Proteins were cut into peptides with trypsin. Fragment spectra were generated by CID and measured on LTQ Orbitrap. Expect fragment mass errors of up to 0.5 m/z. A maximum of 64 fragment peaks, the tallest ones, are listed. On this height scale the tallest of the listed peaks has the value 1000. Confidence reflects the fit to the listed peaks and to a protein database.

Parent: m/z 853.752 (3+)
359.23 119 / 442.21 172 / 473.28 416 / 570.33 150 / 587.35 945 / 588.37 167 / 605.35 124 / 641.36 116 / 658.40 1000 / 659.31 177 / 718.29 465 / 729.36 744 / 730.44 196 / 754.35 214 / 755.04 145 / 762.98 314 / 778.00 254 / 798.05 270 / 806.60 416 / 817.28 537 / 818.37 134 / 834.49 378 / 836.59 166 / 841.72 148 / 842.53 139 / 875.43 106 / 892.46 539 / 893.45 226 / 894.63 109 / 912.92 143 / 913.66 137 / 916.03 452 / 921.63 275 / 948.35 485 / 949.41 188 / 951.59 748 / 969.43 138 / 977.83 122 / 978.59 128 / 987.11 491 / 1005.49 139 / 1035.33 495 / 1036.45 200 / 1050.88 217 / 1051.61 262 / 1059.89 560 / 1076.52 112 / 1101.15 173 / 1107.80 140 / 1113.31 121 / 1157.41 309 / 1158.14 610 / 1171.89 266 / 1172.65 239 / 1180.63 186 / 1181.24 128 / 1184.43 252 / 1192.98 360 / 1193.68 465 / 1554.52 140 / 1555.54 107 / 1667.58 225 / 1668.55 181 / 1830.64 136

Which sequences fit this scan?
AQEIYIVMSGEMMALYAANNIAR (0.99)

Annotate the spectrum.
658.40 y6; 587.35 y5; 951.59 b17++; 729.36 y7; 1059.89 y19++; 892.46 y8; 817.28 b7; 1035.33 b9; 987.11 b18++; 948.35 b8; 718.29 b6; 916.03 b16++; 473.28 y4; 806.60 y15++; 834.49 b15++; 1192.98 b22++; 762.98 y14++; 1157.41 b21++; 921.63 y17++; 778.00 b14++; 893.45 y8 13C; 1667.58 b15; 1036.45 b9 13C; 730.44 y7 13C; 949.41 b8 13C; 1180.63 y21++; 1668.55 b15 13C; 659.31 y6 13C; 1101.15 b20++; 442.21 b4; 588.37 y5 13C; 570.33 y5-NH3; 1554.52 b14; 1005.49 y9; 1830.64 b16; 818.37 b7 13C; 605.35 b5; 977.83 y18++ or b18-H2O++; 359.23 y3; 641.36 y6-NH3; 1076.52 y10; 1555.54 b14 13C; 875.43 y8-NH3

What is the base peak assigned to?
m/z 658.40 is assigned as y6, that is, the last 6 residues (ANNIAR), charge 1+.